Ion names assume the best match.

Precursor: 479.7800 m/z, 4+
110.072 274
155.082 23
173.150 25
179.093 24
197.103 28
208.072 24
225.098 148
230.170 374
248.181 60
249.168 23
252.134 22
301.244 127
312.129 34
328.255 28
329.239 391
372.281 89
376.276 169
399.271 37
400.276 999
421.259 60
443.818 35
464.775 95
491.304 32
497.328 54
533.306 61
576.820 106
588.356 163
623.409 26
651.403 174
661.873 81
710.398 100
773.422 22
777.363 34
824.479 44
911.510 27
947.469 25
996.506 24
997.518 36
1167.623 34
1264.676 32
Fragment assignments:
376.276 y_1 +K[+229.1629]
491.304 y_2 +D
588.356 y_3 +P
421.259 y_5^2 +PR
464.775 y_6^2 +S
533.306 y_7^2 +H
576.820 y_8^2 +S
661.873 y_10^2 +GL
710.398 y_11^2 +P
329.239 b_1 +[+229.1629]-V
400.276 b_2 +A
497.328 b_3 +P
651.403 b_5 +PG
824.479 y_5-17
911.510 y_6-17
301.244 a_1
372.281 a_2
623.409 a_5
155.082 int(PG)
197.103 int(SH-28)
225.098 int(SH)
252.134 int(PPG)
312.129 int(SHS)
110.072 Imm-H
230.170 whole tag
Matches:
  [+229.1629]-VAPPGLSHSPRPDK[+229.1629] [firm]
PTMs: a TMT 6/10/11-plex tag on the N-terminus and a TMT 6/10/11-plex tag on K14 | Elemental formula: C80[13C]8H144N22[15N]2O23 | Mass error: -7.1 ppm | Bond coverage: 12 of 13 | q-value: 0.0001 | Species: Danio rerio | Order not fixed by the main ion series: P10-R11

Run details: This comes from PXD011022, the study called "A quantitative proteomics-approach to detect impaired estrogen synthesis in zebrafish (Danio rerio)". The biological material was derived from Danio rerio. Conditions of this sample: material: liver; time: 21 days exposure. Proteolytic enzyme: trypsin. Recorded on Q Exactive.